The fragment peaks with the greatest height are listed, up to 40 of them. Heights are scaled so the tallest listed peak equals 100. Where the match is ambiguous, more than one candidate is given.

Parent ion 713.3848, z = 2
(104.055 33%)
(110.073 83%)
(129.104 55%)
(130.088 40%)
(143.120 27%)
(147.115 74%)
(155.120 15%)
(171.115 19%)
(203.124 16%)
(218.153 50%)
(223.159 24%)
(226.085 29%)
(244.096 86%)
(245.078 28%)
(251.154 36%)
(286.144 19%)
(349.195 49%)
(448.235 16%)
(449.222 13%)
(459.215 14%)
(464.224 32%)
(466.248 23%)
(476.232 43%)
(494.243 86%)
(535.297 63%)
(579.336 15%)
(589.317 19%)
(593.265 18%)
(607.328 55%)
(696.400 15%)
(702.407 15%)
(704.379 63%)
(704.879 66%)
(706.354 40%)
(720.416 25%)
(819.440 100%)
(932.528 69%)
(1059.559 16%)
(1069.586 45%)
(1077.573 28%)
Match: ENIHIILEDMAK
Confidence: confident, 99%
Other possibilities: none in contention
Calculated mass: 1424.7334 Da
Protein match: Tautomerase (ywhB, A0A1D2KNE5)
Organism: Brochothrix thermosphacta
Order not fixed by the main ion series: E1-N2
Peak assignments: 819.44 [y7], 244.10 [b2], 494.24 [b4], 110.07 [H immonium], 147.12 [y1], 932.53 [y8], 704.88 [prec-H2O^2 M+1], 704.38 [prec-H2O^2], 535.30 [y9^2], 129.10 [y1-H2O], 607.33 [b5], 218.15 [y2], 349.20 [y3], 1069.59 [y9], 476.23 [b4-H2O], 130.09 [y1-NH3], 706.35 [y6], 251.15 [internal-IH], 104.06 [M immonium], 464.22 [y4], 226.09 [b2-H2O], 1077.57 [b9], 245.08 [internal-ED], 720.42 [b6], 223.16 [internal-IH-CO], 466.25 [a4], 589.32 [b5-H2O], 593.27 [y5], 1059.56 [b9-H2O], 702.41 [b6-H2O], 579.34 [a5]

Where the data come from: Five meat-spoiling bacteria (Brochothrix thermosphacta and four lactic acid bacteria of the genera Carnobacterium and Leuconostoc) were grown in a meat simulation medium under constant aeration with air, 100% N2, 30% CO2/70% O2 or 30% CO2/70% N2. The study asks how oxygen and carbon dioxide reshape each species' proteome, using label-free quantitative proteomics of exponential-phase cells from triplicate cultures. The sample: material: bacterial cells; medium: meat simulation medium; time: exponential growth phase. Proteins were subjected to digestion with trypsin. MS/MS on Q Exactive HF-X, fragmentation by HCD.